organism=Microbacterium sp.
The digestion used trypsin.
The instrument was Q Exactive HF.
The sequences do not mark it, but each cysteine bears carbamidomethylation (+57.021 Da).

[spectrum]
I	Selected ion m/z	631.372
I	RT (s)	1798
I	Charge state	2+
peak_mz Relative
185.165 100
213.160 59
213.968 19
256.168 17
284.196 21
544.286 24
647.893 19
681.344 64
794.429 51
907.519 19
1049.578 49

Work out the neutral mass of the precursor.
The value is 1260.729 Da, the product of (m/z − 1.00728) and 2.

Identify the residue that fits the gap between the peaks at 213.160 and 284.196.
A gap of 71.036 fits alanine (A), residue mass 71.037.

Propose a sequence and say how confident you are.
IVAALLHSNAPR
Match confidence: high
Other contenders: nothing close

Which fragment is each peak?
[(544.286, "y5"), (681.344, "y6 +H"), (794.429, "y7 +L"), (907.519, "y8 +L"), (1049.578, "y10 +AA"), (213.160, "b2 +IV"), (284.196, "b3 +A"), (185.165, "a2"), (256.168, "internal AAL")]

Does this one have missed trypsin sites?
Count: 0.

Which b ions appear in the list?
b2 and b3.